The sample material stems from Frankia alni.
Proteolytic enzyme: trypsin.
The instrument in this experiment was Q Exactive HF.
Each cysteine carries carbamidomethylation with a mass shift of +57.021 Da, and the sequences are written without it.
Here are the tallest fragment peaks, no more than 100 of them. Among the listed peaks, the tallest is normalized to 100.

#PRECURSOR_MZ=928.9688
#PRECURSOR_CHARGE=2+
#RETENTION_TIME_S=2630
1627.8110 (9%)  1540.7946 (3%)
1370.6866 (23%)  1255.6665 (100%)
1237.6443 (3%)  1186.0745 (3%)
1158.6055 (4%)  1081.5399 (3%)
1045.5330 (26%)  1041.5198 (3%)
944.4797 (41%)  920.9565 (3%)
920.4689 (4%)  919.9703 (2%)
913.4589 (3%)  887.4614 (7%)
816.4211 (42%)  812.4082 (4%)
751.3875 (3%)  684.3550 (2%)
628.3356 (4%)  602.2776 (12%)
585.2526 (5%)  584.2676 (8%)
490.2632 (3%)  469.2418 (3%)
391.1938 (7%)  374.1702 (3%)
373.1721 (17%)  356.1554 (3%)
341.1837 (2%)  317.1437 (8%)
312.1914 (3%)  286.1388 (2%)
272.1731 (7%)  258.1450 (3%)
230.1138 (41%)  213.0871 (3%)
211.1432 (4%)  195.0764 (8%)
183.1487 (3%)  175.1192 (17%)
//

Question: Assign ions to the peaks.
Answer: y1 +R = 175.1192, y3 +TD = 391.1938, y4 +V = 490.2632, y7 +PTQ = 816.4211, y8 +A = 887.4614, y9 +G = 944.4797, y10 +T = 1045.5330, y11 +L = 1158.6055, y12 +P = 1255.6665, y12^2 = 628.3356, y13 +D = 1370.6866, y15 +GL = 1540.7946, y16 +S = 1627.8110, b2 +TQ = 230.1138, b3 +S = 317.1437, b4 +G = 374.1702, b6 +LD = 602.2776, b8 +PL = 812.4082, b9 +T = 913.4589, b11 +GA = 1041.5198, y12-H2O = 1237.6443, b2-NH3 = 213.0871, b4-H2O = 356.1554, b5-H2O = 469.2418, b6-H2O = 584.2676, b6-NH3 = 585.2526, precursor-H2O^2 = 919.9703, precursor-NH3^2 = 920.4689, internal-PL-CO = 183.1487, internal-PL = 211.1432, internal-SGL = 258.1450, internal-GLD = 286.1388, internal-PLT = 312.1914, internal-SGLD = 373.1721

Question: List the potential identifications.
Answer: TQSGLDPLTGAPTQVTDR
Probability correct: 0.99

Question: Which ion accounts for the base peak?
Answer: That's y12 at m/z 1255.6665, in other words the last 12 residues (PLTGAPTQVTDR), charge 1+.

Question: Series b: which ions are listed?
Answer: b2, b3, b4, b6, b8, b9 and b11.